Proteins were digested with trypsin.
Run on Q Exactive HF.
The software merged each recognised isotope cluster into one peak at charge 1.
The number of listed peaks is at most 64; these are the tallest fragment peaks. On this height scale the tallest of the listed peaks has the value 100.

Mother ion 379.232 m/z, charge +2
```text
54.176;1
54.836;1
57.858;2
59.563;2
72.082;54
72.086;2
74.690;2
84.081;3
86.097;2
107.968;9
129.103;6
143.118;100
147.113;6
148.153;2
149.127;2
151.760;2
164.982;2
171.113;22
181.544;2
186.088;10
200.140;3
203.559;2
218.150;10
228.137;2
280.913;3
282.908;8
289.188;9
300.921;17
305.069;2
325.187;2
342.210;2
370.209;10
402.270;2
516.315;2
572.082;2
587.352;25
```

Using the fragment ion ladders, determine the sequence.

The precursor appears at m/z 379.232 with charge 2+; its neutral mass is 756.449 Da.

y ladder as read from the C-terminus, with water plus a proton (19.018) as the base:
y1 147.113: +128.095 = K
y2 218.150: +71.037 = A
y3 289.188: +71.038 = A
y4 402.270: +113.082 = L/I
y5 516.315: +114.045 = N
y6 587.352: +71.037 = A
From the last y ion to the intact peptide (MH+): 170.10 = a gap consistent with A + V, or G + L/I

Sequence with mass gaps: {170.10}ANLAAK. Leu and Ile weigh the same, so both are written L.

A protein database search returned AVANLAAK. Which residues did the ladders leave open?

- AV: calculated 170.106, observed 170.10
Its calculated mass is 756.449 Da, and the precursor gives 756.449.

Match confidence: 99%
Peaks accounted for: imm(V) 72.082, imm(K-NH3) 84.081, imm(L/I) 86.097, y1-H2O 129.103, a2 143.118, y1 147.113, b2 171.113, internal AN 186.088, y2-H2O 200.140, y2 218.150, y3 289.188, internal ANLA 370.209, y4 402.270, y5 516.315, y6 587.352